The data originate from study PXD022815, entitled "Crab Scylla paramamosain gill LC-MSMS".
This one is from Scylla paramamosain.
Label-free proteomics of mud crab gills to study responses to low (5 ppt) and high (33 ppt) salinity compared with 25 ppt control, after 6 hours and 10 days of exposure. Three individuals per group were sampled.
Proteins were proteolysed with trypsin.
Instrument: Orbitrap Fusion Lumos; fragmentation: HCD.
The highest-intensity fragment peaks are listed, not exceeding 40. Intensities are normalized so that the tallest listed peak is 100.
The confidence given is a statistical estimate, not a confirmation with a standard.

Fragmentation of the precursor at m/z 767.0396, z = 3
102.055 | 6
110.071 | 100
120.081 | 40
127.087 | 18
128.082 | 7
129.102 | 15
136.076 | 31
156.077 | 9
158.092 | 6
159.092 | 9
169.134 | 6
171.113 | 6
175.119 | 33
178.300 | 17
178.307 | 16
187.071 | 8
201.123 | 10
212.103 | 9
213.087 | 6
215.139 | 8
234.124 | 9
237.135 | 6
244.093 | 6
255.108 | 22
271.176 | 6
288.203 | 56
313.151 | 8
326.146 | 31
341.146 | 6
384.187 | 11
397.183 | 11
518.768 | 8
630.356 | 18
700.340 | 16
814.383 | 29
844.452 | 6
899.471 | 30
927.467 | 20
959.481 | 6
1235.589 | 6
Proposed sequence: FPSRPDNIHFEDVDGVADIR (prob. 0.90)
Mods: none
Share of listed intensity explained: 59%
Cleavages seen: 9 of 19
Protein's organism: Scylla paramamosain
Neutral mass: 2298.097 Da
What each peak is:
102.055 | 6 = imm E
110.071 | 100 = imm H
120.081 | 40 = imm F
127.087 | 18 = n/a
128.082 | 7 = n/a
129.102 | 15 = n/a
136.076 | 31 = n/a
156.077 | 9 = n/a
158.092 | 6 = y1-NH3
159.092 | 9 = n/a
169.134 | 6 = n/a
171.113 | 6 = int. VA
175.119 | 33 = y1
178.300 | 17 = n/a
178.307 | 16 = n/a
187.071 | 8 = int. AD
201.123 | 10 = n/a
212.103 | 9 = n/a
213.087 | 6 = int. PD
215.139 | 8 = n/a
234.124 | 9 = n/a
237.135 | 6 = n/a
244.093 | 6 = n/a
255.108 | 22 = n/a
271.176 | 6 = y2-NH3
288.203 | 56 = y2
313.151 | 8 = n/a
326.146 | 31 = n/a
341.146 | 6 = n/a
384.187 | 11 = n/a
397.183 | 11 = n/a
518.768 | 8 = n/a
630.356 | 18 = y6
700.340 | 16 = b6
814.383 | 29 = b7
844.452 | 6 = y8
899.471 | 30 = a8
927.467 | 20 = b8
959.481 | 6 = y9
1235.589 | 6 = y11